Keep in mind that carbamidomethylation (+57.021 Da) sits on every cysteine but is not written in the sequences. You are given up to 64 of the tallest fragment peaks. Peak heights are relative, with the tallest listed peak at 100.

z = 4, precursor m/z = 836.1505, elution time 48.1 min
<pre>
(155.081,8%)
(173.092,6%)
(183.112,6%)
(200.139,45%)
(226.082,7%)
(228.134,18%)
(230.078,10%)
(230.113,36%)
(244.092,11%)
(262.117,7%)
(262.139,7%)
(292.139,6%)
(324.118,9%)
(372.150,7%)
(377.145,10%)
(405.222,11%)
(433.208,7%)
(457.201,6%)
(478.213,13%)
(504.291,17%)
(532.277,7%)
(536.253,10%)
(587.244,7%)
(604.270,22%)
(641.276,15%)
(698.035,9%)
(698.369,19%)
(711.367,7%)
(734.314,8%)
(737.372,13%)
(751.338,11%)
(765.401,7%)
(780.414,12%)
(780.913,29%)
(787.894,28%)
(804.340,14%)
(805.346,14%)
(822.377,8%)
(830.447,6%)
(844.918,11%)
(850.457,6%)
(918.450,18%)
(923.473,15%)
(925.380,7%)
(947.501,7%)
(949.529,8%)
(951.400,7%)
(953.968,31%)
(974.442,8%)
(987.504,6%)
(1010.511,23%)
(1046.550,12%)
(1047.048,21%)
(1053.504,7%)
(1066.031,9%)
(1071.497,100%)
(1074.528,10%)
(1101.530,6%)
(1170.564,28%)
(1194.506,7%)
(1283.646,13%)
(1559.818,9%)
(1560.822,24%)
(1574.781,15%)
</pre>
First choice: NIDNFFAENEQLAFNPGHIVPGLYYSEDK (99%)
Modified residues: none
Monoisotopic mass: 3340.5677 Da
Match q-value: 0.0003
What each peak is: y9 1071.497; a2 200.139; y17++ 953.968; y14++ 787.894; y10 1170.564; y18++ 1010.511; b5 604.270; b2 228.134; y16++ 918.450; internal-PGHIV 504.291; y5 641.276; y14 1574.781; b7-NH3 805.346; y6 804.340; y4 478.213; y11 1283.646; internal-PGHI 405.222; b6 751.338; internal-EN 244.092; y15++ 844.918; internal-DN 230.078; internal-DNF 377.145; y9++ 536.253; y19-NH3++ 1066.031; b7 822.377; y8 974.442; b6-NH3 734.314; internal-PG 155.081; b5-NH3 587.244; internal-NEQ 372.150; internal-EN-H2O 226.082; internal-NF 262.117; b10 1194.506; y2 262.139; internal-PGH 292.139; b4 457.201

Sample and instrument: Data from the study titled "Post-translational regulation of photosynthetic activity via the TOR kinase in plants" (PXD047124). The sample was taken from Nicotiana benthamiana. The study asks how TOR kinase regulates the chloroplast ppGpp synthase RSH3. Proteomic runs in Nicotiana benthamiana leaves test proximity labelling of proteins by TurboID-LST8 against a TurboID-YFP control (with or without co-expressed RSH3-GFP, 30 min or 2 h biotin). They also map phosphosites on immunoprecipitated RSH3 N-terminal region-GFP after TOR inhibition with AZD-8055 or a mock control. Recorded for this sample: material: leaf; treatment: vehicle (DMSO). Digestion was done with trypsin. Fragmentation by HCD; spectra measured on Q Exactive.